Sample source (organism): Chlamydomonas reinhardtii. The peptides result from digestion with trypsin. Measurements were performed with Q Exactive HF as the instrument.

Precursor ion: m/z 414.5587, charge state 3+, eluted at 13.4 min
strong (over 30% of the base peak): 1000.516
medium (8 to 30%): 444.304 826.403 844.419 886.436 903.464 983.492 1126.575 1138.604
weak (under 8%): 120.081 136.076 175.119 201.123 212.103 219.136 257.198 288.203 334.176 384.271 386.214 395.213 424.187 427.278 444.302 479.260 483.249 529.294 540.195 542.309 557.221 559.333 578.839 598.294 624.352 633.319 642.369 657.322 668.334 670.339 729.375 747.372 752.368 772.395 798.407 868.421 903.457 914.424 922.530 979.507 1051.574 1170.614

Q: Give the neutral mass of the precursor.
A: It comes to 1240.654 Da, via (m/z − 1.00728) × 3.

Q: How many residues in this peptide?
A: 11 amino acid residues.

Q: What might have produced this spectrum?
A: {"AGLPNTEDIRR": 0.99}

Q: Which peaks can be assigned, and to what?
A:
175.12  y1+
212.10  internal PN
334.18  y8+++
395.21  y6++
427.28  y3-NH3+
444.30  y3+
542.31  y4-NH3+
557.22  internal PNTED
559.33  y4+
772.40  y6-NH3+
886.44  y7-NH3+
903.46  y7+
983.49  y8-NH3+
1000.52  y8+
1170.61  y10+